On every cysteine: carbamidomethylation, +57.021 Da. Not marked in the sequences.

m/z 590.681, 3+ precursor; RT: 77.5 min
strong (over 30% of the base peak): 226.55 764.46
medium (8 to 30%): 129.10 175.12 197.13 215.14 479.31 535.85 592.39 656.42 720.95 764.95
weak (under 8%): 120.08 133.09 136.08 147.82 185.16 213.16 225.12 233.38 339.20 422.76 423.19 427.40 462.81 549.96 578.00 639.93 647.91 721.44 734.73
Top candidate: ELSEQLLLGRPVFIR 99%
Molecular formula: C81H136N22O22; Intensity explained: 45%; Bond coverage: 8 of 14; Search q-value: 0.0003; Measured neutral mass: 1769.021 Da; Order taken from the database: E1-L2, G9-I14
Assignments: 175.12 (y1); 422.76 (y7++); 479.31 (y8++); 535.85 (y9++); 592.39 (y10++); 656.42 (y11++); 720.95 (y12++); 764.46 (y13++); 647.91 (y11-NH3++); 225.12 (b2-H2O); 215.14 (a2); 197.13 (int. PV); 120.08 (imm. F)

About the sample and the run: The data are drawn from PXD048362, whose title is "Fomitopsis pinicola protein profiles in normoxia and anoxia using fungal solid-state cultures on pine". Taxon: Fomitopsis pinicola. The proteins were cleaved with trypsin. The mass spectrometer used for acquisition was Orbitrap Exploris 480.